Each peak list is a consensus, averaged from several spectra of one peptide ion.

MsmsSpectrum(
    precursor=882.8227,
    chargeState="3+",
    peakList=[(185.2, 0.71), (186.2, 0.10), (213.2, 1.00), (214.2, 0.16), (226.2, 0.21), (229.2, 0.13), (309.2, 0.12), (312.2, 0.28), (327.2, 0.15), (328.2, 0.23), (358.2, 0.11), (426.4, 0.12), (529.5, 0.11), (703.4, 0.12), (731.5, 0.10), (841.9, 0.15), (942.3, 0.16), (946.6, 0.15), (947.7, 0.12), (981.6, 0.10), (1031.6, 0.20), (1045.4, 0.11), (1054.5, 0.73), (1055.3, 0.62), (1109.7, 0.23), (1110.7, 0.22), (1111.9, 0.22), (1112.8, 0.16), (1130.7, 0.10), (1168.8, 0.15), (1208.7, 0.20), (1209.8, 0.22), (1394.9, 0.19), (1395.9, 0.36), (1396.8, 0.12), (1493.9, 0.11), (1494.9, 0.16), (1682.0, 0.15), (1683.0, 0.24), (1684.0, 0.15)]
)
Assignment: VLVLDPQTVGMVSVVYSQSDLLRK - 99%
Intensity explained: 50% | Backbone bonds with an ion: 11 of 23 | Order not fixed by the main ion series: V1-L2, L4-D5, P6-V9, G10-M11, S13-V14, S17-Q18, S19-D20, L21-K24
Peaks accounted for:
* 185.2 = a2+
* 213.2 = b2+
* 312.2 = b3+
* 529.5 = y4+
* 703.4 = y19+++
* 731.5 = y6+
* 946.6 = y8+
* 1054.5 = y19++
* 1109.7 = y9+
* 1208.7 = y10+
* 1394.9 = y12+
* 1493.9 = y13+
* 1682.0 = y15+
* 1683.0 = b16-H2O+
* 1684.0 = b16-H2O+ isotope

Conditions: Origin (species): Zea mays. Which fragmentation method? HCD. MS2 resolution: low (0.5 m/z tolerance).